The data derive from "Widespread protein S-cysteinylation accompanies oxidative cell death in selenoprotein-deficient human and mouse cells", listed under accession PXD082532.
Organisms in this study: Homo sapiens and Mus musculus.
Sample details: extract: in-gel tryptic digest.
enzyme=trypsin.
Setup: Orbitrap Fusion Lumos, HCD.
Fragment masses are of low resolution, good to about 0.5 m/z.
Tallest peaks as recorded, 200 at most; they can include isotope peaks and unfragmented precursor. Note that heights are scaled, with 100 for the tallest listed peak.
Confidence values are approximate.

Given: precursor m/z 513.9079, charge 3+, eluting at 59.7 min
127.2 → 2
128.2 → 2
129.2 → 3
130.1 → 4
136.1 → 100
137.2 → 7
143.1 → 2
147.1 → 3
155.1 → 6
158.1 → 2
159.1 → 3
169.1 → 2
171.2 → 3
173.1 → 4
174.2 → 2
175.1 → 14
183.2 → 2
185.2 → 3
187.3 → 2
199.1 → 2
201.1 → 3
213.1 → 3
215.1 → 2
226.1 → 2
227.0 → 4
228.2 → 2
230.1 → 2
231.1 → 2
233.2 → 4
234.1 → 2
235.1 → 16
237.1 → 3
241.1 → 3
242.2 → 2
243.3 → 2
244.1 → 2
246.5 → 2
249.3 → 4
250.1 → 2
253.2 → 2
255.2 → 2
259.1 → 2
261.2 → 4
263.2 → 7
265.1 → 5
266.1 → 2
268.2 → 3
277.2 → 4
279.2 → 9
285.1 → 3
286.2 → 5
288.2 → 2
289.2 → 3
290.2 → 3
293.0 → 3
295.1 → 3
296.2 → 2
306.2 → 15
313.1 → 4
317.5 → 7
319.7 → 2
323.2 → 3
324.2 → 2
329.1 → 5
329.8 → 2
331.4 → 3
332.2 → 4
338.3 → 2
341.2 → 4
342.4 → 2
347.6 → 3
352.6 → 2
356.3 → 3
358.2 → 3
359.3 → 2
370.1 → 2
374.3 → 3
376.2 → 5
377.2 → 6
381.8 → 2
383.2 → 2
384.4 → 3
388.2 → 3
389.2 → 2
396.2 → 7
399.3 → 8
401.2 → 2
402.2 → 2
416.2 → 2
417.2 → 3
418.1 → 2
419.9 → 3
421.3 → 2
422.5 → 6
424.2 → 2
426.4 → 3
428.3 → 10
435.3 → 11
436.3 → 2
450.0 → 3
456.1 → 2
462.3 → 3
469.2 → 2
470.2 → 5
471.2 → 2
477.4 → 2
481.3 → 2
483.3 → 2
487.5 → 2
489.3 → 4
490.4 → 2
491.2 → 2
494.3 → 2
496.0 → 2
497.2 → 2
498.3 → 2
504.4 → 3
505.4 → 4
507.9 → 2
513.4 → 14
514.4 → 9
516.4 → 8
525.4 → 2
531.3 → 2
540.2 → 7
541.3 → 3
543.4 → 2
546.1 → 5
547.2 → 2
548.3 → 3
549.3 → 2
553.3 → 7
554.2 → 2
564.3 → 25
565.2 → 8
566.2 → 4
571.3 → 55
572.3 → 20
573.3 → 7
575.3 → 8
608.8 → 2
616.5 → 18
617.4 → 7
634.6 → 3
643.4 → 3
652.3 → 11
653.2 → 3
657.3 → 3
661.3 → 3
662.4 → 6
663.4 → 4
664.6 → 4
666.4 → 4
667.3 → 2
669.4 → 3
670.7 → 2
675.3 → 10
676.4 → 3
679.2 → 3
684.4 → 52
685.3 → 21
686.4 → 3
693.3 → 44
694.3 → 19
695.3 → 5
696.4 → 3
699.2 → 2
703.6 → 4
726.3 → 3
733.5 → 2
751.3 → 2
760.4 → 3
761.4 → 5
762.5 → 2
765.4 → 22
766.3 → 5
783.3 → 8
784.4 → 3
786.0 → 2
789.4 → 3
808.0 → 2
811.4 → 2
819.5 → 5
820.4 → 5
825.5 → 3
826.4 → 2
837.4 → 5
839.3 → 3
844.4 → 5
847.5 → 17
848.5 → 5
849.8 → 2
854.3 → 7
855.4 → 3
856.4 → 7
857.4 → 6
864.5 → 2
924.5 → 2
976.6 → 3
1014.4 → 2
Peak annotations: Y immonium at 136.1 | b5 or y9++ at 571.3 | b6 at 684.4 | y5 at 693.3 | y4 at 564.3 | b6 iso1 at 685.3 | y5 iso1 at 694.3 | b7 at 847.5 | y2 at 306.2 | y1 at 175.1 | y3 at 435.3 | y5-H2O at 675.3 | a4 at 428.3 | y4 iso1 at 565.2 | b3 at 399.3 | y6 at 856.4 | b7 iso1 at 848.5 | b1 at 130.1 | b8 at 976.6 | y5-H2O iso1 at 676.4 | y3 iso1 at 436.3
Sequence: [Acetyl]-SRLGDLYEEEMR
Confidence in the match: 65%
Competing matches: something unlisted (confidence 35%)